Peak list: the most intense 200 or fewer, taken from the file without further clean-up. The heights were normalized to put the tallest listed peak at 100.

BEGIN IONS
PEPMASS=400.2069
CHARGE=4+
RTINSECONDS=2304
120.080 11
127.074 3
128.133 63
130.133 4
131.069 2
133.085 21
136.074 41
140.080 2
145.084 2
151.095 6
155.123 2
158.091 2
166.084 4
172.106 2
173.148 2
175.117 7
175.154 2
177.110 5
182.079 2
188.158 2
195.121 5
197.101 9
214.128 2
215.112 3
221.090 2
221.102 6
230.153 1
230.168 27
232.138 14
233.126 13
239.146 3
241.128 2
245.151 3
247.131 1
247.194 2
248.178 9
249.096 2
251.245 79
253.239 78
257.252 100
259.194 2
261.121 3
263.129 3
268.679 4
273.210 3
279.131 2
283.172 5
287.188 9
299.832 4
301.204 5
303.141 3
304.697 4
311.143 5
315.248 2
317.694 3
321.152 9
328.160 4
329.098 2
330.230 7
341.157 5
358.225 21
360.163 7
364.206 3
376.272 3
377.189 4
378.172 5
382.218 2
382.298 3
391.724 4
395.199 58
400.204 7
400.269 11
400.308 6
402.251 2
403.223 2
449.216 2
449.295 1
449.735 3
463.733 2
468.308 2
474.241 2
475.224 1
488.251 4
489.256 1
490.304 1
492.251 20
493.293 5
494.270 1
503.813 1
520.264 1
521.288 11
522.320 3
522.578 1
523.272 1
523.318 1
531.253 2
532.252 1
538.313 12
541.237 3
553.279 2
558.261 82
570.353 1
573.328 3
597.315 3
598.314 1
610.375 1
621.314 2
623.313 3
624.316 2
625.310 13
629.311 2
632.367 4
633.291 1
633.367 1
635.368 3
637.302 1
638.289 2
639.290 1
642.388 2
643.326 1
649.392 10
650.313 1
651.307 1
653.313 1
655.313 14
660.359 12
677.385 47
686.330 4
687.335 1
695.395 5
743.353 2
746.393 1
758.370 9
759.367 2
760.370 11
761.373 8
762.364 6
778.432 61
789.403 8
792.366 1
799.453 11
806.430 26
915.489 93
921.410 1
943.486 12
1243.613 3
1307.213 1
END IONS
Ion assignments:
182.079  y1 +Y
395.199  y3 +GR
558.261  y4 +Y
655.313  y5 +P
328.160  y5++
792.366  y6 +H
921.410  y7 +E
287.188  b1 +(tmt)-G
358.225  b2 +A
521.288  b3 +Y
677.385  b4 +R
806.430  b5 +E
943.486  b6 +H
321.152  y2-NH3
377.189  y3-H2O
378.172  y3-NH3
541.237  y4-NH3
638.289  y5-NH3
660.359  b4-NH3
789.403  b5-NH3
463.733  b6-NH3++
259.194  a1
330.230  a2
493.293  a3
649.392  a4
778.432  a5
915.489  a6
400.204  p++++
474.241  internal PYGR
136.074  Imm-Y
230.168  cleaved tag
128.133  reporter
130.133  reporter
639.290  y5-NH3 M+1
Leading candidate: (tmt)-GAYREHPYGRY, 99%
Modified residues: a TMT 6/10/11-plex tag on the N-terminus
Chemical formula: C70[13C]4H105N20[15N]O19
Theoretical neutral mass: 1596.8000 Da
Precursor error: -0.9 ppm
Explained intensity: 49%
Backbone bonds with an ion: 9 of 10
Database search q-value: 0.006
From protein: KH domain-containing, RNA-binding, signal transduction-associated protein 1 (KHDRBS1, Q07666)
Location: 433-443

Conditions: Species of origin: Homo sapiens. Experimental condition: material: cells; strain: RKO; clinical group: colorectal carcinoma; extract: MHC class I immunoprecipitation (W6/32); tmt channels: four technical replicates of one cell line (126-129). Digestion enzyme: trypsin. Source instrument: Orbitrap Exploris 480.